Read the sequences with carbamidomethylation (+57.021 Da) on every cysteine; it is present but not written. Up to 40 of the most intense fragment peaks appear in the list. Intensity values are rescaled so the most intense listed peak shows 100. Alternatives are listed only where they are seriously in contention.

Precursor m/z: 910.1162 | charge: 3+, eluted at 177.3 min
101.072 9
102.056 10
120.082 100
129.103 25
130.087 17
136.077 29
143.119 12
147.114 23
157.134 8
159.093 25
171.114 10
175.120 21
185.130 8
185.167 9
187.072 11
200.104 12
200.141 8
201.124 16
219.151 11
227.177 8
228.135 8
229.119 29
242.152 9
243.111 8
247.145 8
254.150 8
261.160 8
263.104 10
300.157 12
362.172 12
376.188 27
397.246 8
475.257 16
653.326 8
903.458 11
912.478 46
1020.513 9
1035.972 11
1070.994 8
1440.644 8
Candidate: IDFVIAGAAGNFLCDFNHLSSNAFK (prob. 90%)
Formula: C124H182N32O36S
Share of listed intensity explained: 57%
Backbone bonds with an ion: 6 of 24
Protein: 2,4-dienoyl-CoA reductase [(3E)-enoyl-CoA-producing] (CAALFM_C102270CA, A0A1D8PCP4)
Location: 103-127
Species: Candida albicans
Stretches of unproven order: I1-D2, A6-L19, S20-F24
Peak labels:
y(1) 147.11
y(6) 653.33
y(20)++ 1070.99
b(2) 229.12
b(3) 376.19
b(4) 475.26
y(1)-H2O 129.10
y(1)-NH3 130.09
a(2) 201.12
int IA-CO 157.13
int IA 185.13
int AGA 200.10
int FV-CO 219.15
int IAG 242.15
int AGN 243.11
int FV 247.15
int FL 261.16
int DF 263.10
int DFV 362.17
imm(F) 120.08

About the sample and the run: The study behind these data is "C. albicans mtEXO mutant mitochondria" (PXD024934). The origin of the sample is Candida albicans. Conditions of this sample: material: isolated mitochondria; extract: FASP trypsin digest. The peptides come from proteins digested with trypsin. The fragmentation method was HCD, and the measurements were made on LTQ Orbitrap Elite.